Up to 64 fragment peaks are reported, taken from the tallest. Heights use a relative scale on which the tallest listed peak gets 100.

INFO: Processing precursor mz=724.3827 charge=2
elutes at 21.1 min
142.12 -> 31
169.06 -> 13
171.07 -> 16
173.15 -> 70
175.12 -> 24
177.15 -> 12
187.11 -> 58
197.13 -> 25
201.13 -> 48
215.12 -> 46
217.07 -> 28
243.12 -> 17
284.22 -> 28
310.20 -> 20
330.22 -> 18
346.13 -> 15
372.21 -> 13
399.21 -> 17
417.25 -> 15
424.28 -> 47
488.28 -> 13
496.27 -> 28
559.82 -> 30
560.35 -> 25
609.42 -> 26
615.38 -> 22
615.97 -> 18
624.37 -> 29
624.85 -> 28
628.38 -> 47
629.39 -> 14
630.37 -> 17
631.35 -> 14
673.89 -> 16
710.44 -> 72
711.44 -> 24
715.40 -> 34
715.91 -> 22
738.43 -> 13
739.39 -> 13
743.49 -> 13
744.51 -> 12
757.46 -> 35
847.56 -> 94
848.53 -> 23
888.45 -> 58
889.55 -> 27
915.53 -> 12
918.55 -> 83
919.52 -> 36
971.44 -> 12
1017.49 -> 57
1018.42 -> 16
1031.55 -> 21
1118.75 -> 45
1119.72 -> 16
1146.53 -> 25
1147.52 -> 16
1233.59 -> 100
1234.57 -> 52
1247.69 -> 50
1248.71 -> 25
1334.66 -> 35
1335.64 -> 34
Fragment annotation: {"y_1 +R": 175.12, "y_4 +SYA": 496.27, "y_5 +I": 609.42, "y_6 +T": 710.44, "y_7 +H": 847.56, "y_7++": 424.28, "y_8 +A": 918.55, "y_9 +L": 1031.55, "y_10 +S": 1118.75, "y_10++": 559.82, "y_11 +E": 1247.69, "y_11++": 624.37, "y_12++ +V": 673.89, "b_2 +TV": 201.13, "b_3 +E": 330.22, "b_4 +S": 417.25, "b_7 +LAH": 738.43, "y_11-H2O++": 615.38, "b_4-H2O": 399.21, "a_2": 173.15, "precursor-H2O++": 715.40, "y_6 isotope": 711.44, "y_7 isotope": 848.53, "y_8 isotope": 919.52, "y_10 isotope": 1119.72, "y_11 isotope": 1248.71}
Call: TVESLAHTISYAR
Confidence: confident
Also possible: none in contention
Mods: none | Elemental formula: C63H102N18O21 | Calculated monoisotopic mass: 1446.7467 Da | Share of listed intensity explained: 47% | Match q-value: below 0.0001 | Protein: A-type ATP synthase subunit I (Nmar_1693, A9A2R2) | Protein positions: 597-609 | Organism: Nitrosopumilus maritimus | Precursor neutral mass: 1446.751 Da

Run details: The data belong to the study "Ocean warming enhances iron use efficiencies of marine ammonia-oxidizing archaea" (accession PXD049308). Sample: Nitrosopumilus maritimus SCM1. Sample conditions: strain: SCM1; material: whole cells; medium: trace metal clean medium with 1 mM ammonia. The enzyme used for digestion was trypsin. Measured on Orbitrap Fusion. Low-resolution MS/MS; allow 0.5 m/z on fragment masses.